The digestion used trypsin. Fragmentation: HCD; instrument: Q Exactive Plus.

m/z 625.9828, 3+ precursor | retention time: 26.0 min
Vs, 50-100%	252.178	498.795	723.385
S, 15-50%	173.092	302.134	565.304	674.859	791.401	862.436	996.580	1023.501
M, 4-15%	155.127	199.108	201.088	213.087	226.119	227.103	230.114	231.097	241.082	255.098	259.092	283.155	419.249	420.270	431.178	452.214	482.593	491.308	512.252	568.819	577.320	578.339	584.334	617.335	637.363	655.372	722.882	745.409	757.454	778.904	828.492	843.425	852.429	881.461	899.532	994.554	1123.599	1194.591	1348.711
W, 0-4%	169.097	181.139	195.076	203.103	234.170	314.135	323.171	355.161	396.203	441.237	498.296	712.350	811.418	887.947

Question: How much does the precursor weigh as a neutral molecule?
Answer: Multiplying (m/z − 1.00728) by 3 gives a neutral mass of 1874.927 Da.

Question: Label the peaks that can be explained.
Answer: 169.10 internal AP, 173.09 b2, 181.14 y1, 199.11 internal PT, 201.09 internal AE, 226.12 y4-NH3²⁺, 227.10 internal EP, 231.10 internal EE-CO, 241.08 internal EE-H2O, 252.18 y2, 259.09 internal EE, 283.16 y5²⁺, 302.13 b3, 314.14 internal PTD, 323.17 internal PPQ, 355.16 internal PQE, 396.20 y7²⁺, 431.18 b4, 452.21 internal EPPQ, 565.30 y5, 584.33 internal PPQEK(+4.03), 655.37 internal PPQEK(+4.03)A, 674.86 y12²⁺, 723.39 y13²⁺, 778.90 y14-H2O²⁺, 791.40 y7, 843.43 y15-H2O²⁺, 852.43 y15²⁺, 862.44 y8, 887.95 y16²⁺, 994.55 y9, 1123.60 y10, 1348.71 y12

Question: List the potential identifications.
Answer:
  TAEEPPQEK(+4.03)APEPTDAR(+6.02)	high, 99%

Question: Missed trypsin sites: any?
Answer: No, none.

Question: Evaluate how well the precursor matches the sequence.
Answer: The calculated m/z comes out at 625.9825, for an error of +0.6 ppm.

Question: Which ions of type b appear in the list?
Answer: b2, b3 and b4.